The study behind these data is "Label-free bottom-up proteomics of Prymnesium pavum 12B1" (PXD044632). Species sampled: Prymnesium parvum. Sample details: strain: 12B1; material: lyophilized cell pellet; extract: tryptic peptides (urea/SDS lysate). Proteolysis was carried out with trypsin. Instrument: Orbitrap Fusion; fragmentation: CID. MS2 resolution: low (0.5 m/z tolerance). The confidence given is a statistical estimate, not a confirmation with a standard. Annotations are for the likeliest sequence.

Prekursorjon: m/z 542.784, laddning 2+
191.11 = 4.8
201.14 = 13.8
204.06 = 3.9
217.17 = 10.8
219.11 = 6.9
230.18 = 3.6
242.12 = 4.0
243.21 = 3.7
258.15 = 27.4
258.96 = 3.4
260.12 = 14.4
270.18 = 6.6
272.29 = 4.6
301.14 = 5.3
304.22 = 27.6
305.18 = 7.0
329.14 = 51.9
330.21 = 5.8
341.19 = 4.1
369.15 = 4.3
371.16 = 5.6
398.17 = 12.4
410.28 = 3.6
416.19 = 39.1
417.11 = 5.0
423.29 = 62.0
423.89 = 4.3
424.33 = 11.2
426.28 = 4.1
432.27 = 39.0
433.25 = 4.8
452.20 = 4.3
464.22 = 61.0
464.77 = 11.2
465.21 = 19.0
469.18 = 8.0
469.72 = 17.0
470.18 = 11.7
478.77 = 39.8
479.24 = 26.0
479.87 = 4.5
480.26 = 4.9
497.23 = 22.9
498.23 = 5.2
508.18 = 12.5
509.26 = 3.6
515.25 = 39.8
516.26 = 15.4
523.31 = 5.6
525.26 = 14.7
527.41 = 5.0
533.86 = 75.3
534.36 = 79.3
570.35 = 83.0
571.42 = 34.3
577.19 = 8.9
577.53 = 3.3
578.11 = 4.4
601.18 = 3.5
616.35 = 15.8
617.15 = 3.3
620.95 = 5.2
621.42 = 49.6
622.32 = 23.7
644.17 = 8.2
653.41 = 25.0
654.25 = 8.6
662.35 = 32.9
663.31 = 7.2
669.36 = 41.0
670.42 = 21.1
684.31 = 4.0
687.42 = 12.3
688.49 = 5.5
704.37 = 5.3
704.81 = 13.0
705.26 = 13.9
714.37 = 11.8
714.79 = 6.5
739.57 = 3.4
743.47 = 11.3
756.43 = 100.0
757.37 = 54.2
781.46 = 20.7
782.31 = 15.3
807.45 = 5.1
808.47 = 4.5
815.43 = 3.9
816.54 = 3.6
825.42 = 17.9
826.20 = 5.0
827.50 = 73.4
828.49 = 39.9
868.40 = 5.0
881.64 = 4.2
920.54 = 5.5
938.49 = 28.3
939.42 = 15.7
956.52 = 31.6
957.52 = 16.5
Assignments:
260.12  y2 +LK
423.29  y3 +Y
570.35  y4 +F
669.36  y5 +V
756.43  y6 +S
827.50  y7 +A
956.52  y8 +E
478.77  y8^2
258.15  b3 +GAE
329.14  b4 +A
416.19  b5 +S
515.25  b6 +V
662.35  b7 +F
825.42  b8 +Y
938.49  b9 +L
398.17  b5-18
497.23  b6-18
807.45  b8-18
920.54  b9-18
230.18  a3
301.14  a4
533.86  prec-18^2
417.11  b5 13C
498.23  b6-18 13C
516.26  b6 13C
571.42  y4 13C
663.31  b7 13C
670.42  y5 13C
757.37  y6 13C
828.49  y7 13C
939.42  b9 13C
957.52  y8 13C
Sequence: GAEASVFYLK
Confidence: 99%
Other candidates: none
PTMs: none
Monoisotopic mass: 1083.5601 Da
Matched intensity: 57%
Bonds covered: 8 of 9
Observed mass: 1083.553 Da
Order not fixed by the main ion series: G1-A2